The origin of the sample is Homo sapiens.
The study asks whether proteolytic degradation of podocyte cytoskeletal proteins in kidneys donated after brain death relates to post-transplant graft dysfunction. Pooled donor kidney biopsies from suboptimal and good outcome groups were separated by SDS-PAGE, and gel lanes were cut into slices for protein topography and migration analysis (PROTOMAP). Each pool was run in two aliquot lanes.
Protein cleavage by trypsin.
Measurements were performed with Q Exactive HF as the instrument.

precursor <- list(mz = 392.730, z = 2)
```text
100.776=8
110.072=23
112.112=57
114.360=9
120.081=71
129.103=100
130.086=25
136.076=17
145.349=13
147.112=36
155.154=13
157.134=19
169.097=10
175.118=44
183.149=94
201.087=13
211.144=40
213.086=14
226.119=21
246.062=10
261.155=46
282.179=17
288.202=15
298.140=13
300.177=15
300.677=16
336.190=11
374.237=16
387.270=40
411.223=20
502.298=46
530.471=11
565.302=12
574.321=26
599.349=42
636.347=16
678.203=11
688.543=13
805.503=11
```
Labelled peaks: {"a1": 112.112, "y1-18": 129.103, "y1-17": 130.086, "y1": 147.112, "a2": 183.149, "b2": 211.144, "y2": 261.155, "b3": 282.179, "y3": 374.237, "b4": 411.223, "y5": 574.321}
Assignment: [+26.0157]-LAAELNK
Probability: 85%
PTMs: an acetaldehyde adduct on the N-terminus | Theoretical neutral mass: 783.4491 Da | Share of listed intensity explained: 46% | Cleavages seen: 5 of 6 | Observed mass: 783.445 Da | Order not fixed by the main ion series: L1-A2